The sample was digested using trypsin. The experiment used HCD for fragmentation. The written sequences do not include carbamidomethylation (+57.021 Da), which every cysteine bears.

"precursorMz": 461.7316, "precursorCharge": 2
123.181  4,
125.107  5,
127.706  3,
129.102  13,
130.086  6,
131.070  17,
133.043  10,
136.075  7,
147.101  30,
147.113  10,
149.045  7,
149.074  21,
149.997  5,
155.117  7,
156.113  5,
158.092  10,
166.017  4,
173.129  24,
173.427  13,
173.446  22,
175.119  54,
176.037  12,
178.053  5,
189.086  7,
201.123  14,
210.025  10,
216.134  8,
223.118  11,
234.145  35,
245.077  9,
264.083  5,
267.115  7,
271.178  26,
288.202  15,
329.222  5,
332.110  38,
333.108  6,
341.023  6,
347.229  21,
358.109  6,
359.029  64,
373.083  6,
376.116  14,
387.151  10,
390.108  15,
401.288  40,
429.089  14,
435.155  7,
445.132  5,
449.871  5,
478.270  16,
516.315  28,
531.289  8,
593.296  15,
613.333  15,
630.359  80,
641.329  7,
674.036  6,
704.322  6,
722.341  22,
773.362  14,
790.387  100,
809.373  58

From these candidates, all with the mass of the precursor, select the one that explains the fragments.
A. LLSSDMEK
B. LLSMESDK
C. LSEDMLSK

Final answer: C, LSEDMLSK. Series b and y, matched ions: 2 for A, 2 for B and 8 for C.

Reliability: 0.99
Peak annotations:
809.373,y7
332.110,int. SED
234.145,y2
173.129,a2
722.341,y6
347.229,y3
478.270,y4
593.296,y5
201.123,b2
376.116,int. EDM
129.102,y1-H2O
147.113,y1
216.134,y2-H2O
358.109,int. EDM-H2O
130.086,y1-NH3
704.322,y6-H2O
329.222,y3-H2O
Looks chimeric with: MCNDLLR, charge 2, m/z 461.22; its peaks: y1 175.119, y2 288.202, y3 401.288, y4 516.315, y5 630.359, y6 790.387